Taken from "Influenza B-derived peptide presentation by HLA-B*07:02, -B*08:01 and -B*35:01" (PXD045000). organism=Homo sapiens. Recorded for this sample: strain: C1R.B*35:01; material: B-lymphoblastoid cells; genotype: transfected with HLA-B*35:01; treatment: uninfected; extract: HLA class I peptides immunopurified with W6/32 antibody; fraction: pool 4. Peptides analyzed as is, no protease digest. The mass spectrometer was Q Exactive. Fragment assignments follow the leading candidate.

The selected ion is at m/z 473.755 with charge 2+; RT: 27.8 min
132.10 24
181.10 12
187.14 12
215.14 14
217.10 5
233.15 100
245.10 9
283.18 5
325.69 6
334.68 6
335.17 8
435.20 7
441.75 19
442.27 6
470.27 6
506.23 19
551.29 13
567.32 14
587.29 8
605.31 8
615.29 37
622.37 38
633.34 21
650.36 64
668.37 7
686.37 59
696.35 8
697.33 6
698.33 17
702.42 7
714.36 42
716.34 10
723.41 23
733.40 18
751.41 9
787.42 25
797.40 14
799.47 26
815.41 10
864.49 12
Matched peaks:
132.10,y1 +L
233.15,y2 +T
702.42,y7
799.47,y8 +P
245.10,b2 +M(ox)P
615.29,b6
714.36,b7 +V
815.41,b8 +T
215.14,y2-H2O
181.10,b2-CH4SO
551.29,b6-CH4SO
650.36,b7-CH4SO
696.35,b7-H2O
697.33,b7-NH3
751.41,b8-CH4SO
797.40,b8-H2O
217.10,a2
587.29,a6
686.37,a7
787.42,a8
441.75,precursor-CH4SO²⁺
283.18,int(PGK)
567.32,int(PGKNAV)
Putative peptide: M(ox)PGKNAVTL 99%
Molecular formula: C40H71N11O13S
Monoisotopic mass: 945.4954 Da
Matched intensity: 70%
Cleavages seen: 5 of 8
Organism: Homo sapiens